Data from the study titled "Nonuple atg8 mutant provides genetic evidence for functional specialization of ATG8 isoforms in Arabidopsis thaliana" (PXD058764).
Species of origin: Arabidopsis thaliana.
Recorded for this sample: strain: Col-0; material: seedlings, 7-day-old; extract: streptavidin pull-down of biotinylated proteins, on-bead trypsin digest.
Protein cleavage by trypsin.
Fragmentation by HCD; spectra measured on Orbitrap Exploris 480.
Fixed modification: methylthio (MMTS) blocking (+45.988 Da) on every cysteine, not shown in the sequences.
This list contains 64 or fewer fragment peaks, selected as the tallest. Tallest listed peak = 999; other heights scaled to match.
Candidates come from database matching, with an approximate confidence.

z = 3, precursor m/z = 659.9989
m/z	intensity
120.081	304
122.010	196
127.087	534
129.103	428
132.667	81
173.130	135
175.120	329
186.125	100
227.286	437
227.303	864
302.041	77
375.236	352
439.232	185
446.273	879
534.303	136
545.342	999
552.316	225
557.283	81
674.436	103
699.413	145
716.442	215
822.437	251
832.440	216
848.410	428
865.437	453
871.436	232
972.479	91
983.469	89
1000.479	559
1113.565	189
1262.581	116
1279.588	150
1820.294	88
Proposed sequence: SLHTLFGDELCK(+43.01)VASLR
Estimated probability: 90%
Mods: carbamylation on K12
Elemental formula: C85H140N24O26S2
Calculated mass: 1976.9812 Da
Mass error: -3.2 ppm
Cleavages seen: 10 of 16
Protein match: Albumin (ALB, P02769)
Residues: 89-105
Species: Bos taurus
Labelled peaks: 120.081 = Imm-F, 173.130 = a2, 175.120 = y1, 375.236 = y3, 439.232 = b4, 446.273 = y4, 534.303 = b5-H2O, 545.342 = y5, 552.316 = b5, 557.283 = b10 2+, 699.413 = y6-NH3, 716.442 = y6, 848.410 = y7-NH3, 865.437 = y7, 871.436 = b8, 972.479 = a9, 1000.479 = b9, 1113.565 = b10, 1262.581 = y11-NH3